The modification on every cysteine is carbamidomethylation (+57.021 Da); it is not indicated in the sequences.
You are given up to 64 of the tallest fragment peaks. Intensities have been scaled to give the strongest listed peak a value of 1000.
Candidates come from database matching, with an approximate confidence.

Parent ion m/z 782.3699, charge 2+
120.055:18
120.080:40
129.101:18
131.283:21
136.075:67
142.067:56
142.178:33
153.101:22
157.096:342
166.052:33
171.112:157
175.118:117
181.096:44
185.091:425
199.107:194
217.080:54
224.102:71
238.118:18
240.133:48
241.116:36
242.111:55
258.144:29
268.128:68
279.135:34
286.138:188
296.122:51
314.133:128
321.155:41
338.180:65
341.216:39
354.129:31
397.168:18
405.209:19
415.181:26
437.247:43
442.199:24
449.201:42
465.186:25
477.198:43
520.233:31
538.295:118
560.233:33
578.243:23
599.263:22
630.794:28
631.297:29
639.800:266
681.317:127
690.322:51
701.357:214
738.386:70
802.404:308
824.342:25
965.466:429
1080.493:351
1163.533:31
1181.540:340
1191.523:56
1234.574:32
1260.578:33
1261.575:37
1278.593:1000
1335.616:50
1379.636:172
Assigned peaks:
y1 +R: 175.118
y2 +Y: 338.180
y3 +V: 437.247
y4 +T: 538.295
y5 +Y: 701.357
y6 +T: 802.404
y7 +Y: 965.466
y8 +D: 1080.493
y9 +T: 1181.540
y10 +P: 1278.593
y10 2+: 639.800
y11 +T: 1379.636
y11 2+: 690.322
b2 +SP: 185.091
b3 +T: 286.138
b6 +PTD: 599.263
y2-NH3: 321.155
y9-H2O: 1163.533
y10-H2O: 1260.578
y10-NH3: 1261.575
y10-H2O 2+: 630.794
y11-H2O 2+: 681.317
b3-H2O: 268.128
a2: 157.096
a3: 258.144
internal PT-CO: 171.112
internal PT-H2O: 181.096
internal PT: 199.107
internal TD: 217.080
internal PTD-H2O: 296.122
internal PTD: 314.133
internal TPTD: 415.181
internal PTDY: 477.198
internal PTDYT: 578.243
Imm-Y: 136.075
y10-H2O 2+ 13C: 631.297
Peptide matches:
* SPTPTDYTYTVYR: high
PTMs: none | Theoretical neutral mass: 1562.7253 Da | Precursor mass error: -0.0 ppm | Share of listed intensity explained: 85% | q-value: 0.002 | Peptide ends: one end was not made by the enzyme | Order taken from the database: S1-P2

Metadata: Peptides were generated by digestion with trypsin. Instrument used: Q Exactive Plus. Fragmentation used: HCD.